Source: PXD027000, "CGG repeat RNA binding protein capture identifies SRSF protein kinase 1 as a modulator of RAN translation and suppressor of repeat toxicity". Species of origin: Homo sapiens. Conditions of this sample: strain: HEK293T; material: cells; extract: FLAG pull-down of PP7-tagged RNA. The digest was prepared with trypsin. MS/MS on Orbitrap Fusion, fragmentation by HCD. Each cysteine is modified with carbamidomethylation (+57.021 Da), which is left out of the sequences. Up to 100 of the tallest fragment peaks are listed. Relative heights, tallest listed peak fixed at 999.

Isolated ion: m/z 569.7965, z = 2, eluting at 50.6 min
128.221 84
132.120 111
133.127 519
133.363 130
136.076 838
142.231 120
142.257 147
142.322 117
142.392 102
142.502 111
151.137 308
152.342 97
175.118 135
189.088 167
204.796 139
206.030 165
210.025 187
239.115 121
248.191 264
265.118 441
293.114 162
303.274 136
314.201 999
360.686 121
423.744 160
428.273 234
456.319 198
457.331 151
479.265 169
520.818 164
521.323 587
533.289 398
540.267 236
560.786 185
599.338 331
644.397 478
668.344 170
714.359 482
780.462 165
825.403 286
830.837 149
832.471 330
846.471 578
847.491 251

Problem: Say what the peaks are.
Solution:
- 314.201: y2
- 136.076: immonium Y
- 846.471: y7
- 133.127: y1-H2O
- 714.359: y6
- 265.118: a2
- 599.338: y5
- 151.137: y1
- 825.403: b7
- 540.267: b4
- 560.786: p-H2O^2
- 479.265: y8-H2O^2
- 293.114: b2
- 423.744: y7^2

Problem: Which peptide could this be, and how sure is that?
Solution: YEK(+4)DVADYK(+4)
Conf.: 99%

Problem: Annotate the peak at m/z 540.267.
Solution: m/z 540.267 = b4; the first 4 residues (YEKD), charge 1+.

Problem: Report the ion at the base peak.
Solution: For m/z 314.201, the assignment is y2: the last 2 residues (YK), charge 1+.

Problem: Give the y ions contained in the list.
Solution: y1, y2, y5, y6 and y7.

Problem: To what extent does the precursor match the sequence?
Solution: m/z (calc) = 569.7970; error = -0.8 ppm.